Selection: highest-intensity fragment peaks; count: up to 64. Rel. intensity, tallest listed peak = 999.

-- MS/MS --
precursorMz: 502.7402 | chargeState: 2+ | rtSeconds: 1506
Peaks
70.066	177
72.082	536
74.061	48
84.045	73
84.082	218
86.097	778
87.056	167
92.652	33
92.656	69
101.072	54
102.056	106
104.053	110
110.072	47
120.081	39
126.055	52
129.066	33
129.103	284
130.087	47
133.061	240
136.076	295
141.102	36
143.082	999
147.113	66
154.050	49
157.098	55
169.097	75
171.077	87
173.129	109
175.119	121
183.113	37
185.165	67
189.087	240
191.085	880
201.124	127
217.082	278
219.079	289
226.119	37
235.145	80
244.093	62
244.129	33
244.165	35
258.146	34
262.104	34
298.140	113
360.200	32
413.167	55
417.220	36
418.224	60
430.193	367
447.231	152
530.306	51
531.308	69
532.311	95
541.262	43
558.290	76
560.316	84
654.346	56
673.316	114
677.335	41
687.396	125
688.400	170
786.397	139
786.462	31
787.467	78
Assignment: SMLDKPAEN
Certainty: 0.99
Close rivals: n/a
Formula: C41H69N11O16S | Monoisotopic mass: 1003.4644 Da | Error: +1.4 ppm | Intensity explained: 44% | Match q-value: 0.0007 | Stretches of unproven order: S1-M2, P6-A7
Interpreted peaks:
133.061  y1+
262.104  y2+
430.193  y4+
558.290  y5+
673.316  y6+
786.397  y7+
219.079  b2+
244.093  y2-H2O+
413.167  y4-NH3+
541.262  y5-NH3+
191.085  a2+
298.140  int PAE
70.066  immonium P
84.045  immonium E-H2O
84.082  immonium K-NH3
86.097  immonium L/I
87.056  immonium N
102.056  immonium E
104.053  immonium M

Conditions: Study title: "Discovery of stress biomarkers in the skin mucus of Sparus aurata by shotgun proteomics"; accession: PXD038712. Derived from Sparus aurata. Proteolysis was carried out with trypsin. The mass spectrometer was Q Exactive.